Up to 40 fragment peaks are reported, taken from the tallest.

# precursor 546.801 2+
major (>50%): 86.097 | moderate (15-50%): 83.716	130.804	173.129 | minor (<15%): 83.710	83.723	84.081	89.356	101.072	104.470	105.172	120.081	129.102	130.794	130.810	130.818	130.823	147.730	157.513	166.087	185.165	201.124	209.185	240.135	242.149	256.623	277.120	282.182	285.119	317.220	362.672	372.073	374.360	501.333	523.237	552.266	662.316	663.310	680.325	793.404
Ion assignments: 166.09 y1 +F | 552.27 y4 +KEE | 680.33 y5 +Q | 793.40 y6 +I | 201.12 b2 +IS | 277.12 y2-H2O | 662.32 y5-H2O | 663.31 y5-NH3 | 282.18 b3-H2O | 173.13 a2 | 242.15 internal IQ | 84.08 immonium K-NH3 | 86.10 immonium L/I | 101.07 immonium Q | 120.08 immonium F
Shortlist:
1) ISVIQKEEF	99%
Modified residues: none
Calculated mass: 1091.5863 Da
Backbone bonds with an ion: 5 of 8
Source protein: Dedicator of cytokinesis protein 8 (DOCK8, Q8NF50)
Location: 1932-1940
Protein's organism: Homo sapiens
Observed mass: 1091.587 Da
Order not shown by the fragments: I1-S2, K6-E8

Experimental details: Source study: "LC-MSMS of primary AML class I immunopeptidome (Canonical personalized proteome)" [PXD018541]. The sample analysed here came from Homo sapiens. Experimental condition: material: leukemic blasts; clinical group: acute myeloid leukemia; extract: MHC class I peptides. The workflow contained no protease digestion step. Recorded on Q Exactive HF.